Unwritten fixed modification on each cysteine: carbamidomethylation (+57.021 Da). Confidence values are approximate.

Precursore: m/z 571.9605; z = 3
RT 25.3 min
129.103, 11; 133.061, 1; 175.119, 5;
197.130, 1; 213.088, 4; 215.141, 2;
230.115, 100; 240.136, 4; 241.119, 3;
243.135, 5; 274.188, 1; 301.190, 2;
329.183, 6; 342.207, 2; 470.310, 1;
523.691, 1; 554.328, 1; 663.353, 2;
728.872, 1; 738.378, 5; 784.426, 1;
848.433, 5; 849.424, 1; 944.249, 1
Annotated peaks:
mz,ion
175.119,y1
240.136,b2-H2O
241.119,b2-NH3
274.188,y2
470.310,y4-CH4SO
663.353,y5
728.872,y12(2+)
738.378,b6
848.433,y7
Plausible peptides:
- KEIETHQGQEM[+15.9949]LVR | 0.90
Modifications: oxidation on M11 | Molecular formula: C71H120N22O25S | Monoisotopic mass: 1712.8516 Da | Share of listed intensity explained: 16% | Bonds covered: 6 of 13 | Protein match: Serine protease FAM111A (FAM111A, Q96PZ2) | Location: 116-129 | Organism: Homo sapiens | Neutral mass: 1712.860 Da | Residues whose order the peaks leave open: K1-E2, I3-H6, G8-Q9, E10-L12

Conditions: The analysed material came from Homo sapiens. Digested with trypsin. The method of fragmentation was HCD.